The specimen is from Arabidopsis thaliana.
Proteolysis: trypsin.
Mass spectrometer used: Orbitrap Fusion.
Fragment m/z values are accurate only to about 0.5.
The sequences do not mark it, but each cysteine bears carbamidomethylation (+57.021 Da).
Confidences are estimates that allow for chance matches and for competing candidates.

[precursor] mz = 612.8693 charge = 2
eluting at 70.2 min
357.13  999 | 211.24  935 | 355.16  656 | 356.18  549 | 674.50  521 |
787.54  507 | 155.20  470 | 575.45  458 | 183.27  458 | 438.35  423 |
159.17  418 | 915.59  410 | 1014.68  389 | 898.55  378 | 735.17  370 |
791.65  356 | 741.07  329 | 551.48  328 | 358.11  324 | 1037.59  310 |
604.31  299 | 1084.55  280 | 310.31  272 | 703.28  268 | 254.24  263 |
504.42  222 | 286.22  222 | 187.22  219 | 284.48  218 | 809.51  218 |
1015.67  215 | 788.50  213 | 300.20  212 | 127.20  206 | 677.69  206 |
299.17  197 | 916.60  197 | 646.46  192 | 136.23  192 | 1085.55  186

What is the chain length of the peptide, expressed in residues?
Residues: 13.

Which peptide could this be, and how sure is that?
1) [+26.0157]-LAVQLVAGGSGVK: 85%

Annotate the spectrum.
504.42 → y6
575.45 → y7 +A
674.50 → y8 +V
787.54 → y9 +L
915.59 → y10 +Q
1014.68 → y11 +V
211.24 → b2 +[+26.0157]-LA
310.31 → b3 +V
438.35 → b4 +Q
551.48 → b5 +L
286.22 → y3-NH3
183.27 → a2
788.50 → y9 isotope
916.60 → y10 isotope
1015.67 → y11 isotope

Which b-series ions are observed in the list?
b2, b3, b4 and b5.